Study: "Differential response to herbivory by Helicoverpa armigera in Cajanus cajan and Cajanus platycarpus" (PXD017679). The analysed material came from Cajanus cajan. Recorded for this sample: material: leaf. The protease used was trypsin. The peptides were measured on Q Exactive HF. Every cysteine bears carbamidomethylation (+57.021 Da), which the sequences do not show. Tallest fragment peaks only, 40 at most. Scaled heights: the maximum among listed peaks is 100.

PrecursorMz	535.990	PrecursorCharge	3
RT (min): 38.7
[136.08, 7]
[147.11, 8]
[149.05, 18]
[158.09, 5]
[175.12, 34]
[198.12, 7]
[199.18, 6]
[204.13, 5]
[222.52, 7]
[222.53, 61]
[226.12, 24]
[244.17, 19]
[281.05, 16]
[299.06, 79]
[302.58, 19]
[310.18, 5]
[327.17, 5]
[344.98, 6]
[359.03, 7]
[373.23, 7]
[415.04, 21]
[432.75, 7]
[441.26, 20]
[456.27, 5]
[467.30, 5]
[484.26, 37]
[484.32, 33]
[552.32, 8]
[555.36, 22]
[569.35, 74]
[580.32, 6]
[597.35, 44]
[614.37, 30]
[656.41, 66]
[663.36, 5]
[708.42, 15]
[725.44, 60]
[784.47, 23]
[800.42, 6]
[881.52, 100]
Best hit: RQAQLKPQTAPVLR [99%]
Modifications: none | Chemical formula: C70H124N24O19 | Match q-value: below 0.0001 | Observed mass: 1604.948 Da | Residues whose order the peaks leave open: R1-Q4, P11-L13
Peak annotations: y1 (175.12); y4 (484.32); y5 (555.36); y6 (656.41); y7 (784.47); y8 (881.52); y8++ (441.26); b4 (484.26); b5 (597.35); b6 (725.44); y1-NH3 (158.09); y4-NH3 (467.30); y8-NH3++ (432.75); b5-NH3 (580.32); b6-NH3 (708.42); a4 (456.27); a5 (569.35); internal PQ-CO (198.12); internal PQ (226.12); internal PQT (327.17)